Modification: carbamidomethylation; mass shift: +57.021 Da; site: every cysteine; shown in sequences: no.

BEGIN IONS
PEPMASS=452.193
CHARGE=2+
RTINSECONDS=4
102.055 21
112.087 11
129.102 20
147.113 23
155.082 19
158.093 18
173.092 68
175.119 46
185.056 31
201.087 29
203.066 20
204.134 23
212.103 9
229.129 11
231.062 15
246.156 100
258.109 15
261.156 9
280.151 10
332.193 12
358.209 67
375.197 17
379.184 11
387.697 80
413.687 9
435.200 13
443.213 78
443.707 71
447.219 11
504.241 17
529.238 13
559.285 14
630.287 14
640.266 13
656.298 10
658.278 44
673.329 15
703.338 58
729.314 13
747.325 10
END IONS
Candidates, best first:
1. DDNSNPGGK (firm)
Mods: none
Formula: C34H54N12O17
Monoisotopic mass: 902.3730 Da
Bonds covered: 6 of 8
Protein: Secretogranin-3 (SCG3, Q8WXD2)
Protein positions: 389-397
Species: Homo sapiens
Neutral mass: 902.371 Da
Peak annotations: 147.113 is y_1 +K, 204.134 is y_2 +G, 261.156 is y_3 +G, 358.209 is y_4 +P, 559.285 is y_6 +SN, 673.329 is y_7 +N, 231.062 is b_2 +DD, 129.102 is y_1-H2O, 656.298 is y_7-NH3, 203.066 is a_2

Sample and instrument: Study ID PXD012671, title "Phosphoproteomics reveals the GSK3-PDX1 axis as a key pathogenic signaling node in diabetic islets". The study's record names Homo sapiens and Mus musculus. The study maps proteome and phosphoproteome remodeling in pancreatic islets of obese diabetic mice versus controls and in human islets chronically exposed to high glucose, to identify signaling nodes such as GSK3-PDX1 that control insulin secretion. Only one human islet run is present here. Conditions of this sample: material: pancreatic islets. Protein digestion was performed with trypsin. Peptides were fragmented with HCD and the spectra were recorded on Q Exactive.